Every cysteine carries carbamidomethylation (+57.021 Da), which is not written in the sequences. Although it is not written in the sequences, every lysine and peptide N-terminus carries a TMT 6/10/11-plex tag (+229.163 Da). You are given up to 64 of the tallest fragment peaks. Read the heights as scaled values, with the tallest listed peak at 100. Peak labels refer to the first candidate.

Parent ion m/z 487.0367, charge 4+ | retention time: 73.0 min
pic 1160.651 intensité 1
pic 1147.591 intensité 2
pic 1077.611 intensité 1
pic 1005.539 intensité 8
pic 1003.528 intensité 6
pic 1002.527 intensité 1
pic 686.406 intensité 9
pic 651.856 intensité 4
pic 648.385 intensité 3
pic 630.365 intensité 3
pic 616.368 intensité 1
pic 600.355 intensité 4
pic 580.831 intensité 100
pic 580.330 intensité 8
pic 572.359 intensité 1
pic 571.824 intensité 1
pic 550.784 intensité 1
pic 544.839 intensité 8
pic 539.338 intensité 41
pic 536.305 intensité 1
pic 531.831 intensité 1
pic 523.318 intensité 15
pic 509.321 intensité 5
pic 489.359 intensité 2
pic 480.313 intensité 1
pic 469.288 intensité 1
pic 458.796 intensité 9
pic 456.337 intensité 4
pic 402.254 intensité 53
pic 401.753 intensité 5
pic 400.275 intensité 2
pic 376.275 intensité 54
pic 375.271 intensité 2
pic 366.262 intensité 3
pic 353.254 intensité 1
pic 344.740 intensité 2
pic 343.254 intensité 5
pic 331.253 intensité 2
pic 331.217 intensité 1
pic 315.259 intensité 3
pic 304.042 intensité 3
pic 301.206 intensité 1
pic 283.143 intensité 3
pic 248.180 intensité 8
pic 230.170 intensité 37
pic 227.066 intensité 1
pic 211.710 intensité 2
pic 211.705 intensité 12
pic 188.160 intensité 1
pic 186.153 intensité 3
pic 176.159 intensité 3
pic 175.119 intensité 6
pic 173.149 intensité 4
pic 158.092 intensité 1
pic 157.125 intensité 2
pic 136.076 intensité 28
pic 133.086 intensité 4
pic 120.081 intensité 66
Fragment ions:
y1 +K	376.275
y2 +Y	539.338
y3 +F	686.406
b1 +T	331.217
b2(2+) +K	344.740
b3(2+) +D	402.254
b4(2+) +I	458.796
b5(2+) +E	523.318
b6 +D	1160.651
b6(2+)	580.831
b7(2+) +V	630.365
imm. F	120.081
imm. Y	136.076
cleaved tag	230.170
Proposed peptide: TKDIEDVFYK 99%
PTMs: only the fixed ones; Calculated mass: 1944.1177 Da; Precursor error: +0.0 ppm; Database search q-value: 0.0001; Protein: Serine/arginine-rich splicing factor 1 (Srsf1, Q6PDM2); Taxon: Mus musculus

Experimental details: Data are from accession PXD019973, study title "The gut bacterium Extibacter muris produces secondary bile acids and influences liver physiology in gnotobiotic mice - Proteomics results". The sample is from Mus musculus. Experimental condition: material: liver. The enzyme used for digestion was trypsin. Analysis was carried out on Q Exactive HF.